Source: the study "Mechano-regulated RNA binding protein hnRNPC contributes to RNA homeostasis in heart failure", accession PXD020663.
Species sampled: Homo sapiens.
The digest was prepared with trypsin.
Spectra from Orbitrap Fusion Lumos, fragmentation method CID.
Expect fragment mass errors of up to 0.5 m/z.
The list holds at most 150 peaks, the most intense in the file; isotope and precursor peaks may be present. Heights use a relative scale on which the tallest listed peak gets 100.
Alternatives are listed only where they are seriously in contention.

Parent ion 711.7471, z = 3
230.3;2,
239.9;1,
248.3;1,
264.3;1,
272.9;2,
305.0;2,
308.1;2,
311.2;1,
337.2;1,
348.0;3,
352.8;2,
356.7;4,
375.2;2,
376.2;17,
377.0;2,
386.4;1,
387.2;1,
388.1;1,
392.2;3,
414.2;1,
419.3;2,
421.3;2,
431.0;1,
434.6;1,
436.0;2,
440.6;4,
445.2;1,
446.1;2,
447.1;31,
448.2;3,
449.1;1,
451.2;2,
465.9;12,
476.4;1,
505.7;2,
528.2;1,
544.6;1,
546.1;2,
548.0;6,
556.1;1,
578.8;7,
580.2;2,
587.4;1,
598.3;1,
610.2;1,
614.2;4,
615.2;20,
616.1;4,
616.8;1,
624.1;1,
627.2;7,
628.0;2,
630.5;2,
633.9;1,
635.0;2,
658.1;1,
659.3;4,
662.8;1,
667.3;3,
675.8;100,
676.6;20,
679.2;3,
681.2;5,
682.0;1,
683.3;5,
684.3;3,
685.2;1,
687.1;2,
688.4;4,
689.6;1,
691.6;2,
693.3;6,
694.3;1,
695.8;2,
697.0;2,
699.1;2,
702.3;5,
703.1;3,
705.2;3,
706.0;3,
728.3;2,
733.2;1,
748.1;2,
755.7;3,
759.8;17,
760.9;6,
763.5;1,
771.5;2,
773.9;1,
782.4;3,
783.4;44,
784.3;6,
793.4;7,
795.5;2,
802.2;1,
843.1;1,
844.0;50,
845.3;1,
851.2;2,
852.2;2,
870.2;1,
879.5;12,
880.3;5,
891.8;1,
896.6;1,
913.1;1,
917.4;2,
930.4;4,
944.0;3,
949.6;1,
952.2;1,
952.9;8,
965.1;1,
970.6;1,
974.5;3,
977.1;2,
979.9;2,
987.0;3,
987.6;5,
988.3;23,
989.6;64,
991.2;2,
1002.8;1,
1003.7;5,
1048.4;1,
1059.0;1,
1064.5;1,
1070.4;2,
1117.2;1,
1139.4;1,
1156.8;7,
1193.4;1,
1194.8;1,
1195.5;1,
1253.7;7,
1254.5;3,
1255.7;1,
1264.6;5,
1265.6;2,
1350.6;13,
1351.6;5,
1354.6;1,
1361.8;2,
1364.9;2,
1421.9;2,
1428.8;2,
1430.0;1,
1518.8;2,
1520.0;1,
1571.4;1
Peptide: [TMTpro]-AAPAPAPPPEPERPK[TMTpro] (0.99)
Modifications: a TMTpro tag on the N-terminus and a TMTpro tag on K15
Molecular formula: C85[13C]14H159N21[15N]4O26
Precursor error: -2.1 ppm
Protein: Myosin light chain 3 (MYL3, P08590)
Residues: 19-33
Measured neutral mass: 2132.219 Da
Order not fixed by the main ion series: P3-A4, P5-A6, P9-E10, P11-R13
Assignments: 376.2 = b1, 377.0 = b1 13C, 419.3 = a2, 447.1 = b2, 448.2 = b2 13C, 451.2 = y1, 465.9 = y5++, 578.8 = y7++, 615.2 = b4, 616.1 = b4 13C, 627.2 = y8++, 675.8 = y9++, 759.8 = y11++, 783.4 = b6, 784.3 = b6 13C, 793.4 = b13++, 844.0 = y13++, 879.5 = y14++, 930.4 = y5, 1253.7 = y8, 1254.5 = y8 13C, 1350.6 = y9, 1351.6 = y9 13C